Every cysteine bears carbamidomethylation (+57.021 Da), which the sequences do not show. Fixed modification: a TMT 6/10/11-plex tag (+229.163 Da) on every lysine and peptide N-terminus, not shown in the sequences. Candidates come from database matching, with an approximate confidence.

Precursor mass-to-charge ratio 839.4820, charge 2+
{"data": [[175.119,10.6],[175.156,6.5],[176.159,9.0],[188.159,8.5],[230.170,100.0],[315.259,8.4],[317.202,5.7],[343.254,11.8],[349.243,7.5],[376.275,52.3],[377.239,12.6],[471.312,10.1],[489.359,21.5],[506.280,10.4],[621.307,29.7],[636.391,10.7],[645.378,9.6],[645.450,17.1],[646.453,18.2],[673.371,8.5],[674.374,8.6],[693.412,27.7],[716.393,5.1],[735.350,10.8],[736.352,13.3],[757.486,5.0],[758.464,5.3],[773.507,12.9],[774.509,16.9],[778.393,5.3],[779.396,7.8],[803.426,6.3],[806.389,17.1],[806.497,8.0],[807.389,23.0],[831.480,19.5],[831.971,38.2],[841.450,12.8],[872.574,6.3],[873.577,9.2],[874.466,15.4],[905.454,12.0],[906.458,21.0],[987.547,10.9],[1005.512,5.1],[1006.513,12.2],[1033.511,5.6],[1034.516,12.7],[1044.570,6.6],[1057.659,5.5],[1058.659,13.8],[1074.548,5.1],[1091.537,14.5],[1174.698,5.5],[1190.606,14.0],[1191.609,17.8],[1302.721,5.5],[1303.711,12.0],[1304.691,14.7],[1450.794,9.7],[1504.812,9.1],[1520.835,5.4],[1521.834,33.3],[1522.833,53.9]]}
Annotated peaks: 230.170 -> tag ion; 376.275 -> y1; 621.307 -> b3; 489.359 -> y2; 645.450 -> y4; 806.389 -> b5; 773.507 -> y5; 377.239 -> b1; 905.454 -> b6; 735.350 -> b4; 506.280 -> b2; 349.243 -> a1; 872.574 -> y6; 1033.511 -> b7; 1057.659 -> y8; 778.393 -> a5; 1005.512 -> a7
Likeliest peptide: FEDNAVQGVIK
Confidence: 0.99
Mods: only the fixed ones | Theoretical neutral mass: 1676.9503 Da | Bonds covered: 9 of 10 | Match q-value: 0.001 | Protein match: Small ribosomal subunit protein uS8 (rpsH, A0A1Z3W7J0) | Residues: 50-60

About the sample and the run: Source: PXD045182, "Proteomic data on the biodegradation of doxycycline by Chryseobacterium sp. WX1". Material from Chryseobacterium sp. P567 was analysed. The digest was prepared with trypsin. MS instrument: Orbitrap Exploris 480 | fragmentation: HCD.